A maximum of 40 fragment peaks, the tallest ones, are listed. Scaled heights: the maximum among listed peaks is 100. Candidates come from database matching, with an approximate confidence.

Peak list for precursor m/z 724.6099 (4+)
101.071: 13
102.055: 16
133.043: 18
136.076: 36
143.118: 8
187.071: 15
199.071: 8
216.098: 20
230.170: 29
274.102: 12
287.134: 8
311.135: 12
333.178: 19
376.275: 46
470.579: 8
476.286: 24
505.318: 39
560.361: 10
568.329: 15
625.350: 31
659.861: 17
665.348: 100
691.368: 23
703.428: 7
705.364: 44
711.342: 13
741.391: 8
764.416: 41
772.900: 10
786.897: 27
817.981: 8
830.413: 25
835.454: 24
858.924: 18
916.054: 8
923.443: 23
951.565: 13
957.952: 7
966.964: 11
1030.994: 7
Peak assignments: y1 at 376.275, y2 at 505.318, y3 at 665.348, y3++ at 333.178, y4 at 764.416, y5 at 835.454, b4 at 951.565, b4++ at 476.286, b6++ at 568.329, b7++ at 625.350, b8++ at 705.364, b9++ at 786.897, b10++ at 830.413, b11++ at 858.924, b12++ at 923.443, b13++ at 966.964, b14++ at 1030.994, b13-H2O++ at 957.952, int GE at 187.071, int SQ at 216.098, int SGE at 274.102, int SQA at 287.134, Q immonium at 101.071, E immonium at 102.055, C(cam) immonium at 133.043, Y immonium at 136.076, tag ion at 230.170
Best candidate: (+229.16)-K(+229.16)YSNPSNC(+57.02)YSGESQAVC(+57.02)EK(+229.16), probability 99%
Molecular formula: C114[13C]12H198N29[15N]3O41S2; Error: -1.5 ppm; Share of listed intensity explained: 83%; Bonds covered: 14 of 18; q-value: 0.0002; Protein: Alpha-2-macroglobulin (A2M, A0A8C0PDB0); Organism: Canis lupus; Observed mass: 2894.410 Da; Order taken from the database: K1-N4, P5-S6

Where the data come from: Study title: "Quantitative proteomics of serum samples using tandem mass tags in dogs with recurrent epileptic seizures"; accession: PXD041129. Origin (species): Canis lupus. Sample conditions: material: serum. The protease here was trypsin. Instrument | Q Exactive.